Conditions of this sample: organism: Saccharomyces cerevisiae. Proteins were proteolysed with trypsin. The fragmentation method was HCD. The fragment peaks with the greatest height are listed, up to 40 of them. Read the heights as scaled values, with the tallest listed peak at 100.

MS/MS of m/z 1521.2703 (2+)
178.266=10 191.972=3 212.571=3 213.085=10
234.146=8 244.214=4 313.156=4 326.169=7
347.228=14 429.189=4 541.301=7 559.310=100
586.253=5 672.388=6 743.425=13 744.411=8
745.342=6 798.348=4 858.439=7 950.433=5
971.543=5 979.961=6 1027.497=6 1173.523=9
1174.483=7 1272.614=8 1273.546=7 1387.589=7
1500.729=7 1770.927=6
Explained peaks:
m/z 234.146: y2
m/z 347.228: y3
m/z 559.310: y5
m/z 672.388: y6
m/z 743.425: y7
m/z 971.543: y9
m/z 429.189: b4
m/z 745.342: b7
m/z 1173.523: b11
m/z 1387.589: b13
m/z 541.301: y5-H2O
m/z 798.348: b8-H2O
m/z 1027.497: b19-NH3++
m/z 213.085: internal-PD
m/z 326.169: internal-IPD
Best match: (ac)-AIDSSQTAGYHVDLTIQDLLDAIPDISK (confidence 35%); else another sequence or form (confidence 65%)